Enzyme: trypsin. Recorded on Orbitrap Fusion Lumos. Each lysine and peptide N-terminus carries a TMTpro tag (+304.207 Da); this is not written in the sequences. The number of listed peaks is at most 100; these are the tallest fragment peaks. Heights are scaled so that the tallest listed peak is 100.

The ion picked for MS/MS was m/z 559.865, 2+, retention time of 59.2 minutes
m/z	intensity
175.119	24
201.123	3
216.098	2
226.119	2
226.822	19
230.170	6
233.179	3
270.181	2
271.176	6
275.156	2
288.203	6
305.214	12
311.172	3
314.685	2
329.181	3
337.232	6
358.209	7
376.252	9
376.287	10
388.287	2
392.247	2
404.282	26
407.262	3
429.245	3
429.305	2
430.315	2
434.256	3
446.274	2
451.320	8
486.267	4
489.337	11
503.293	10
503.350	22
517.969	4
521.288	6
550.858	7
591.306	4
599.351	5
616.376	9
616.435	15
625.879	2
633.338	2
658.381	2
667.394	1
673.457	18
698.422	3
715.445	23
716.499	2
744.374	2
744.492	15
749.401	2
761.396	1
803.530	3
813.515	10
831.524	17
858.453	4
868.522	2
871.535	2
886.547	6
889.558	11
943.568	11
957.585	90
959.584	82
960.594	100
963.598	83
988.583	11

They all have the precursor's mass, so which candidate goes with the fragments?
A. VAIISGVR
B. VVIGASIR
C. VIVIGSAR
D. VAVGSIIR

B (VVIGASIR). Ion types: b and y; matched: 3 for A, 12 for B, 5 for C and 5 for D.

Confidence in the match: 0.99
Peak assignments:
* 175.119 = y1
* 216.098 = internal GAS
* 270.181 = internal VIG
* 271.176 = y2-NH3
* 288.203 = y2
* 305.214 = intact tag
* 329.181 = internal IGAS
* 358.209 = y3-NH3
* 376.287 = a1
* 404.282 = b1
* 429.245 = y4-NH3
* 446.274 = y4
* 486.267 = y5-NH3
* 503.293 = y5
* 503.350 = b2
* 550.858 = parent-H2O++
* 599.351 = y6-NH3
* 616.376 = y6
* 616.435 = b3
* 673.457 = b4
* 698.422 = y7-NH3
* 715.445 = y7
* 716.499 = a5
* 744.492 = b5
* 803.530 = a6
* 813.515 = b6-H2O
* 831.524 = b6